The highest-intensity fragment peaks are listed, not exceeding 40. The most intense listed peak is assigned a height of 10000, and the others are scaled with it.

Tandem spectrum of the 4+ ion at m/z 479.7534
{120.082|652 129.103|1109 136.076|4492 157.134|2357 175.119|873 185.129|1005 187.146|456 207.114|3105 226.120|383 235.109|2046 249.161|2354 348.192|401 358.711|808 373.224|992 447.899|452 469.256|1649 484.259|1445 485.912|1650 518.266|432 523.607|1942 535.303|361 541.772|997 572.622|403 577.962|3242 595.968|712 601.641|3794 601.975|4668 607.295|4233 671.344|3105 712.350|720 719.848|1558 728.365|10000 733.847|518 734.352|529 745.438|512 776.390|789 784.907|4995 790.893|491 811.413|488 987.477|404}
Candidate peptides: {"IAYINKMDRVGADFFR": 0.99}
Chemical formula: C87H134N24O23S | Precursor error: +3.7 ppm | Share of listed intensity explained: 85% | Cleavages seen: 12 of 15 | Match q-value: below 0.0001 | Measured neutral mass: 1914.984 Da
Fragment ions: 175.119 y1 +R, 469.256 y3 +FF, 712.350 y6 +GAD, 811.413 y7 +V, 484.259 y8 2+ +R, 541.772 y9 2+ +D, 607.295 y10 2+ +M, 671.344 y11 2+ +K, 447.899 y11 3+, 728.365 y12 2+ +N, 485.912 y12 3+, 784.907 y13 2+ +I, 523.607 y13 3+, 577.962 y14 3+ +Y, 601.641 y15 3+ +A, 185.129 b2 +IA, 348.192 b3 +Y, 719.848 y12-NH3 2+, 776.390 y13-NH3 2+, 157.134 a2, 207.114 internal AY-CO, 235.109 internal AY, 120.082 imm F, 136.076 imm Y, 601.975 y15 3+ 13C

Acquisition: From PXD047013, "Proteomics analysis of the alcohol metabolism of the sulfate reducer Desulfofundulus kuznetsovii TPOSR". The material is from Desulfofundulus sp. TPOSR. The sample: strain: TPOSR (DSM 110707); genome: GCF_011393055.1; material: cells; treatment: lactate (20 mM) as electron donor; time: mid-exponential phase. For digestion, trypsin was used. Note that the data were acquired on Orbitrap Exploris 480 with HCD fragmentation.